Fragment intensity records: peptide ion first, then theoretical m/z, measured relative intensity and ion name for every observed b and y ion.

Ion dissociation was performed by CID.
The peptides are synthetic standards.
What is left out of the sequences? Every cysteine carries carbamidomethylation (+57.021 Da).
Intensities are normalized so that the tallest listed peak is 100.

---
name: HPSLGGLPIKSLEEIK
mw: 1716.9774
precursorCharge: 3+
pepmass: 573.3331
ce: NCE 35
MZ: [218.12, 235.12, 260.20, 275.14, 331.68, 380.21, 389.24, 423.75, 435.24, 480.29, 492.26, 500.80, 518.28, 528.82, 544.32, 549.28, 585.36, 600.86, 613.87, 631.37, 642.38, 662.36, 665.38, 698.92, 718.40, 729.90, 742.44, 759.41, 786.44, 790.97, 846.49, 872.50, 959.58, 1000.59, 1056.63, 1169.71, 1226.74, 1283.76]
rel_int: [0.1, 21.5, 20.9, 0.1, 0.4, 1.7, 3.7, 3.3, 0.9, 0.3, 1.9, 1.3, 1.5, 24.7, 1.2, 3.5, 0.6, 0.7, 1.6, 2.4, 4.8, 17.7, 3.7, 10.4, 18.6, 25.1, 72.0, 1.7, 5.5, 100.0, 6.6, 8.7, 1.4, 0.8, 5.3, 0.2, 0.4, 0.2]
assignment: ["b4++", "b2", "y2", "b6++", "b7++", "b8++", "y3", "y7++", "b4", "y8++", "b5", "b10++", "y4", "y9++", "b11++", "b6", "y10++", "b12++", "y11++", "y5", "y12++", "b7", "b13++", "y13++", "y6", "b14++", "y14++", "b8", "b15++", "y15++", "y7", "b9", "y8", "b10", "y9", "y10", "y11", "y12"]

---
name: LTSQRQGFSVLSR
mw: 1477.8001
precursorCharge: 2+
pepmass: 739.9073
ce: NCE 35
MZ: [215.14, 262.15, 302.17, 357.70, 375.24, 383.22, 430.23, 447.25, 474.30, 503.26, 525.30, 561.34, 586.33, 589.33, 609.34, 632.84, 683.37, 708.40, 714.39, 765.43, 771.41, 893.48, 918.48, 1005.51, 1049.59, 1104.58, 1177.64, 1217.66, 1264.68, 1304.70]
rel_int: [4.6, 10.4, 2.8, 3.1, 22.9, 3.8, 5.3, 4.5, 15.1, 6.1, 12.6, 33.5, 45.8, 11.5, 9.4, 37.9, 23.3, 61.9, 25.5, 71.9, 6.9, 100.0, 22.2, 20.4, 1.1, 50.8, 1.9, 37.6, 0.6, 51.2]
assignment: ["b2", "y2", "b3", "b6++", "y3", "y7++", "b4", "y8++", "y4", "b9++", "y9++", "y5", "b5", "y10++", "b11++", "y11++", "y12++", "y6", "b6", "y7", "b7", "y8", "b8", "b9", "y9", "b10", "y10", "b11", "y11", "b12"]

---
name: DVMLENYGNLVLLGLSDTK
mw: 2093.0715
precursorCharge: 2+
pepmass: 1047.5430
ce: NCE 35
MZ: [346.14, 363.19, 450.22, 459.23, 473.28, 529.83, 563.30, 588.27, 615.36, 620.33, 702.31, 733.41, 846.49, 865.38, 874.98, 922.40, 940.50, 945.56, 990.03, 1036.44, 1058.65, 1149.52, 1172.69, 1229.71, 1248.59, 1361.68, 1392.77, 1474.76, 1506.82, 1531.78, 1635.86, 1644.87, 1731.90, 1748.94, 1846.93, 1947.97]
rel_int: [3.8, 7.8, 17.8, 4.1, 0.7, 0.6, 9.6, 7.4, 1.6, 80.1, 3.9, 50.6, 100.0, 22.0, 12.1, 6.9, 16.0, 38.3, 3.1, 4.0, 8.9, 20.0, 32.5, 56.7, 38.6, 24.4, 13.2, 45.9, 22.4, 7.1, 9.4, 13.7, 6.4, 1.3, 2.0, 2.0]
assignment: ["b3", "y3", "y4", "b4", "y9++", "y10++", "y5", "b5", "y12++", "y6", "b6", "y7", "y8", "b7", "y16++", "b8", "y17++", "y9", "y18++", "b9", "y10", "b10", "y11", "y12", "b11", "b12", "y13", "b13", "y14", "b14", "y15", "b15", "b16", "y16", "b17", "b18"]

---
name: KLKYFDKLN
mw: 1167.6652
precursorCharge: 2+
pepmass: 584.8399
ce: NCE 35
MZ: [242.19, 245.14, 246.14, 267.18, 318.67, 370.28, 374.24, 398.22, 400.20, 462.27, 464.25, 489.27, 518.81, 520.79, 533.34, 636.34, 680.41, 795.44, 799.40, 923.53, 927.49, 1036.62, 1040.58]
rel_int: [9.9, 1.3, 3.2, 0.3, 0.2, 7.5, 10.2, 2.4, 1.5, 13.1, 11.0, 6.1, 100.0, 16.3, 4.8, 9.7, 4.7, 24.0, 23.1, 15.6, 22.8, 3.3, 15.4]
assignment: ["b2", "y4++", "y2", "b4++", "y5++", "b3", "y3", "b6++", "y6++", "b7++", "y7++", "y4", "b8++", "y8++", "b4", "y5", "b5", "b6", "y6", "b7", "y7", "b8", "y8"]

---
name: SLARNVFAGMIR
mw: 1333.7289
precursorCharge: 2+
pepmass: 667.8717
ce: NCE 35
MZ: [201.12, 272.16, 288.20, 321.19, 394.72, 397.22, 419.24, 428.26, 430.24, 454.24, 458.75, 476.26, 524.27, 532.30, 542.30, 547.30, 580.82, 624.36, 641.37, 694.37, 788.44, 793.44, 859.48, 907.48, 916.50, 1047.54, 1063.58, 1134.62, 1160.62]
rel_int: [7.3, 19.2, 8.6, 3.0, 6.2, 9.5, 45.8, 23.9, 17.4, 10.9, 27.1, 20.7, 16.3, 68.4, 21.5, 48.9, 26.9, 100.0, 71.5, 78.8, 17.2, 45.7, 40.3, 61.2, 35.5, 52.2, 4.3, 2.0, 47.0]
assignment: ["b2", "b3", "y2", "b6++", "b7++", "y7++", "y3", "b4", "b8++", "y8++", "b9++", "y4", "b10++", "y9++", "b5", "y5", "b11++", "y11++", "b6", "y6", "b7", "y7", "b8", "y8", "b9", "b10", "y9", "y10", "b11"]

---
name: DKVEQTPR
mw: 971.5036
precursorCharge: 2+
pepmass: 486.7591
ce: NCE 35
MZ: [175.12, 244.13, 251.14, 272.17, 343.20, 351.18, 365.20, 373.22, 399.70, 429.25, 501.28, 600.30, 630.32, 701.35, 729.39, 798.40]
rel_int: [19.9, 13.7, 2.6, 11.3, 43.3, 2.6, 9.5, 33.3, 4.3, 41.5, 35.1, 22.7, 100.0, 9.1, 68.3, 10.3]
assignment: ["y1", "b2", "y4++", "y2", "b3", "b6++", "y6++", "y3", "b7++", "y7++", "y4", "b5", "y5", "b6", "y6", "b7"]

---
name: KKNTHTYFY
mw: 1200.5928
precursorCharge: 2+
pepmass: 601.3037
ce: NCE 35
MZ: [182.08, 257.20, 305.18, 329.15, 355.70, 371.24, 416.19, 437.23, 472.29, 473.21, 492.21, 510.77, 537.26, 609.35, 710.39, 730.32, 831.37, 873.46, 945.41, 1020.53, 1073.51]
rel_int: [2.0, 1.3, 0.1, 24.0, 1.0, 0.8, 0.3, 9.9, 2.9, 0.5, 2.4, 100.0, 4.2, 6.2, 9.3, 4.8, 2.7, 24.5, 4.4, 3.3, 5.9]
assignment: ["y1", "b2", "b5++", "y2", "b6++", "b3", "y6++", "b7++", "b4", "y7++", "y3", "b8++", "y8++", "b5", "b6", "y5", "y6", "b7", "y7", "b8", "y8"]

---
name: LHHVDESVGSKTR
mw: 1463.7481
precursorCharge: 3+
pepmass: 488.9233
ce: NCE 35
MZ: [175.12, 202.63, 244.14, 246.15, 251.15, 274.66, 276.17, 301.66, 324.20, 366.18, 367.71, 388.21, 404.26, 409.69, 432.23, 459.23, 531.25, 539.28, 548.32, 595.30, 602.30, 607.81, 645.83, 647.38, 676.34, 731.35, 734.42, 818.38, 863.46, 917.45, 974.47, 978.49, 1061.50, 1077.55, 1189.60]
rel_int: [1.6, 0.3, 0.2, 0.9, 36.8, 3.4, 2.1, 0.9, 2.5, 0.9, 7.0, 5.5, 2.1, 3.5, 7.7, 6.5, 1.2, 14.7, 12.4, 1.9, 2.9, 100.0, 1.4, 2.6, 2.3, 2.8, 2.2, 2.0, 1.4, 0.2, 0.3, 3.0, 0.1, 0.4, 0.1]
assignment: ["y1", "y3++", "b4++", "y4++", "b2", "y5++", "y2", "b5++", "y6++", "b6++", "y7++", "b3", "y3", "b7++", "y8++", "b8++", "b10++", "y10++", "y5", "b11++", "b5", "y11++", "b12++", "y6", "y12++", "b6", "y7", "b7", "y8", "b8", "b9", "y9", "b10", "y10", "b11"]

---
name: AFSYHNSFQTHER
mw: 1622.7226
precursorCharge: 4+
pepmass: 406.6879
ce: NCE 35
MZ: [175.12, 219.11, 221.11, 224.11, 271.64, 273.14, 302.15, 304.16, 306.14, 335.67, 340.16, 360.66, 385.85, 409.20, 440.20, 440.86, 441.22, 452.72, 477.71, 483.88, 509.74, 518.24, 542.27, 578.27, 592.26, 659.80, 670.33, 720.31, 776.85, 817.40, 904.43, 954.41]
rel_int: [0.9, 47.1, 2.4, 0.2, 1.3, 0.2, 0.4, 4.2, 4.1, 0.9, 1.8, 0.5, 23.9, 0.7, 25.6, 25.6, 5.2, 8.0, 1.0, 1.0, 16.1, 100.0, 6.5, 12.3, 0.1, 3.4, 2.0, 0.1, 0.1, 0.2, 0.1, 0.1]
assignment: ["y1", "b2", "y3++", "y5+++", "y4++", "y6+++", "y7+++", "y2", "b3", "y5++", "y8+++", "b6++", "y9+++", "y6++", "y10+++", "b11+++", "y3", "y7++", "b8++", "b12+++", "y8++", "y12+++", "y4", "y9++", "b10++", "y10++", "y5", "b6", "y12++", "y6", "y7", "b8"]

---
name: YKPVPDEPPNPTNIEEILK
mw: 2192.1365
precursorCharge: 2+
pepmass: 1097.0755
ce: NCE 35
MZ: [373.28, 389.22, 488.29, 502.32, 569.28, 585.34, 585.82, 617.81, 631.37, 634.35, 668.33, 682.87, 700.37, 725.35, 744.45, 747.40, 804.91, 829.41, 846.42, 853.44, 858.49, 902.97, 910.94, 926.46, 951.50, 959.54, 967.48, 1015.54, 1024.02, 1056.59, 1137.56, 1170.64, 1234.61, 1267.69, 1335.66, 1364.74, 1449.70, 1493.78, 1562.78, 1608.81, 1691.83, 1705.86, 1804.93, 1820.87, 1901.99, 1933.95]
rel_int: [1.0, 0.6, 4.7, 3.1, 0.3, 0.2, 0.4, 0.5, 3.2, 1.2, 0.2, 22.0, 13.4, 0.4, 2.6, 1.2, 0.3, 27.9, 4.3, 61.3, 2.0, 1.3, 4.7, 2.3, 46.4, 1.6, 6.8, 6.1, 8.1, 21.1, 6.8, 2.3, 1.0, 9.6, 1.6, 100.0, 3.4, 28.7, 3.7, 2.8, 4.3, 79.0, 1.9, 3.9, 8.5, 4.8]
assignment: ["y3", "b3", "b4", "y4", "b10++", "b5", "y10++", "b11++", "y5", "y11++", "b12++", "y12++", "b6", "b13++", "y6", "y13++", "y14++", "b7", "b15++", "y15++", "y7", "y16++", "b16++", "b8", "y17++", "y8", "b17++", "y18++", "b18++", "y9", "b10", "y10", "b11", "y11", "b12", "y12", "b13", "y13", "b14", "y14", "b15", "y15", "y16", "b16", "y17", "b17"]

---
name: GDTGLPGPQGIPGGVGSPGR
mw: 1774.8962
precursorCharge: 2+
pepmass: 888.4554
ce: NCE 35
MZ: [329.19, 416.23, 444.21, 473.25, 477.26, 541.26, 541.29, 572.32, 589.82, 598.28, 618.33, 629.34, 666.85, 686.36, 695.34, 723.40, 751.91, 783.41, 802.43, 823.39, 880.42, 896.49, 953.52, 993.50, 1081.57, 1090.55, 1147.57, 1178.63, 1204.60, 1235.65, 1303.66, 1332.70, 1447.72, 1502.81, 1601.79, 1603.86]
rel_int: [2.4, 2.2, 4.9, 4.7, 0.9, 1.0, 1.0, 1.0, 2.8, 6.2, 2.8, 7.1, 100.0, 1.5, 3.2, 3.0, 5.4, 55.0, 4.2, 4.6, 15.8, 1.9, 3.7, 31.6, 0.2, 3.7, 1.8, 2.9, 0.9, 1.2, 7.0, 23.4, 5.5, 0.4, 1.0, 1.8]
assignment: ["y3", "y4", "b5", "y5", "y11++", "b6", "y12++", "y6", "y13++", "b7", "y14++", "y7", "y15++", "y8", "b8", "y16++", "y17++", "y9", "y18++", "b9", "b10", "y10", "y11", "b11", "y12", "b12", "b13", "y13", "b14", "y14", "b15", "y15", "b17", "y17", "b19", "y18"]